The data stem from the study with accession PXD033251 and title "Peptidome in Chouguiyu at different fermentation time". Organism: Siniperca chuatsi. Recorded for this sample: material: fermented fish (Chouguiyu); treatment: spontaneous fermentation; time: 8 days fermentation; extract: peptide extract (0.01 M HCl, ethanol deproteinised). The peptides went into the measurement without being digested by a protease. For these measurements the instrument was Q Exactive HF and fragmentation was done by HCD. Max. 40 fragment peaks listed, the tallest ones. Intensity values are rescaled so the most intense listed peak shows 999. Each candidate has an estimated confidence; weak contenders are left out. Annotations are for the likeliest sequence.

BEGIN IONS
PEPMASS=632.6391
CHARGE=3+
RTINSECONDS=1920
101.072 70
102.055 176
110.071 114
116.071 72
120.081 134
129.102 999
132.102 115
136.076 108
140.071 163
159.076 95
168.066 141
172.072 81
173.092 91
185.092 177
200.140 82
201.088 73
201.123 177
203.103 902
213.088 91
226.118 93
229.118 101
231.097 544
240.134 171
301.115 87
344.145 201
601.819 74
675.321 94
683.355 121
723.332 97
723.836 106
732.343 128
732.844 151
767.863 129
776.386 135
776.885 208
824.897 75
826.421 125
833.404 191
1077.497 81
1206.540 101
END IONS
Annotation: 101.072 -> Q immonium; 102.055 -> E immonium; 132.102 -> y1; 136.076 -> Y immonium; 203.103 -> a2; 213.088 -> b2-H2O; 231.097 -> b2; 301.115 -> int ENG; 601.819 -> y10 2+; 683.355 -> y11 2+; 767.863 -> y13-NH3 2+; 776.386 -> y13 2+; 776.885 -> y13 2+ M+1; 824.897 -> y14-NH3 2+; 833.404 -> y14 2+
Top candidate: TENGEYSRQLEEKEAL
Certainty: 0.90
Mass error: +2.4 ppm
Share of listed intensity explained: 44%
Bond coverage: 5 of 15
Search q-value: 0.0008
Measured neutral mass: 1894.895 Da
Order not fixed by the main ion series: T1-E2, G4-E5, S7-A15